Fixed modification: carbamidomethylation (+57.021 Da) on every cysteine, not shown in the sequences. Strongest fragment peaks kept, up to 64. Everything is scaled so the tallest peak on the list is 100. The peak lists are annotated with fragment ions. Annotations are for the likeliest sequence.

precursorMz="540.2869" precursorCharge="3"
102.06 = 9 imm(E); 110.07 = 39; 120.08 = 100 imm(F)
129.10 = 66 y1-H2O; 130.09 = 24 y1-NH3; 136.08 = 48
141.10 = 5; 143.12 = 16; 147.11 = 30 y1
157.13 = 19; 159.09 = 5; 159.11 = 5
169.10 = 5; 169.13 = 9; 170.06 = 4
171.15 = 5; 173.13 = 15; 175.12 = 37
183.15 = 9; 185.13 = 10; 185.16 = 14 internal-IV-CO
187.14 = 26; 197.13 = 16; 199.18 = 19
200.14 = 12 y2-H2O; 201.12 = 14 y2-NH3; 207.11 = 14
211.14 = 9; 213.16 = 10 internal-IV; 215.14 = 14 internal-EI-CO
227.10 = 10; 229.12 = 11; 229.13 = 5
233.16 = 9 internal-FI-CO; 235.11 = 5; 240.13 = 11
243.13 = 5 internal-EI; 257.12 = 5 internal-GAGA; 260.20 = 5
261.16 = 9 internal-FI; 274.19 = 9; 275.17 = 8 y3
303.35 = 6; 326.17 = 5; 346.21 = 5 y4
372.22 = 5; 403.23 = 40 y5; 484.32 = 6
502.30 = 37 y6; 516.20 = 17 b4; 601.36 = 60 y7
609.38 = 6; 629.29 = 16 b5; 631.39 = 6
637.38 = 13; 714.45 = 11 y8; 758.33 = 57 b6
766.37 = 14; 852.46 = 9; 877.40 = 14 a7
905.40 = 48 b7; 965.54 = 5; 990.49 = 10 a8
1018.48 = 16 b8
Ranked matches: {"DRN[+0.9840]EIEFIVVGAGAK": "95%"}
Modified residues: deamidation on N3; Elemental formula: C71H115N19O24; Monoisotopic mass: 1617.8362 Da; Precursor error: +1.6 ppm; Residues whose order the peaks leave open: D1-E4, G13-A14

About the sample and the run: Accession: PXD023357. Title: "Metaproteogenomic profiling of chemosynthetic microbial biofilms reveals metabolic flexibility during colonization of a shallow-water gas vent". Proteins extracted in Laemmli buffer with DTT, sonication, 95 °C, then urea; SDS-PAGE in-gel tryptic digest; label-free nanoLC-MS/MS on C18 with Q Exactive HF, data-dependent top-20 HCD; X!Tandem search against metagenomes. Experimental condition: organism: microbial mat metagenome (Epsilon- and Gammaproteobacteria); material: filamentous microbial biofilm; setting: shallow-water marine gas vent, about 3 m depth; extract: total protein, Laemmli buffer and urea, in-gel trypsin digest; method: label-free nanoLC-MS/MS, C18, Q Exactive HF, data-dependent acquisition. Enzyme: trypsin.